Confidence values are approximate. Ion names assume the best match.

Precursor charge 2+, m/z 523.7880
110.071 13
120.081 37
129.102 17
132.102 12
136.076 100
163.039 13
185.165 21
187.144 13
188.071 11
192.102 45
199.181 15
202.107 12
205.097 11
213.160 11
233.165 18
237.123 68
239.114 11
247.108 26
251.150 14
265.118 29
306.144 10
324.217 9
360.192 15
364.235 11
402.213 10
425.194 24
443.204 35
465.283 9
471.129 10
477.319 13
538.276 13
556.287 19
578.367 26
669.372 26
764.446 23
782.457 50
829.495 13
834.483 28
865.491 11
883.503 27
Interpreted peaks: 205.097 is y1, 306.144 is y2, 443.204 is y3, 556.287 is y4, 669.372 is y5, 782.457 is y6, 883.503 is y7, 265.118 is b2, 425.194 is y3-H2O, 538.276 is y4-H2O, 764.446 is y6-H2O, 865.491 is y7-H2O, 247.108 is b2-H2O, 360.192 is b3-H2O, 237.123 is a2, 239.114 is int HT, 251.150 is int LH, 364.235 is int LLH, 465.283 is int LLHT, 477.319 is int LLLH, 110.071 is H immonium, 136.076 is Y immonium
Interpretation: YTLLLHTW, almost certain, 99%
PTMs: none; Chemical formula: C52H75N11O12; Share of listed intensity explained: 64%; Backbone bonds with an ion: 7 of 7; Protein match: Dedicator of cytokinesis protein 2 (DOCK2, Q92608); Protein positions: 1242-1249; Measured neutral mass: 1045.561 Da

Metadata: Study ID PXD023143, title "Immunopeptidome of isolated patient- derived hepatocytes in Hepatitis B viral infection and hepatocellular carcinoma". Source species: Homo sapiens. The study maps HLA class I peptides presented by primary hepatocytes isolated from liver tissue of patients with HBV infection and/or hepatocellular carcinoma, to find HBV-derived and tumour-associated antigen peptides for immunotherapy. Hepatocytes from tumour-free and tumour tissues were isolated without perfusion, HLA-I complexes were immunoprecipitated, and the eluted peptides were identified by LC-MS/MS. Conditions of this sample: extract: HLA-I bound peptides (immunoprecipitation). Protease digestion: not performed. The instrument was Orbitrap Fusion Lumos, and the fragmentation method was HCD.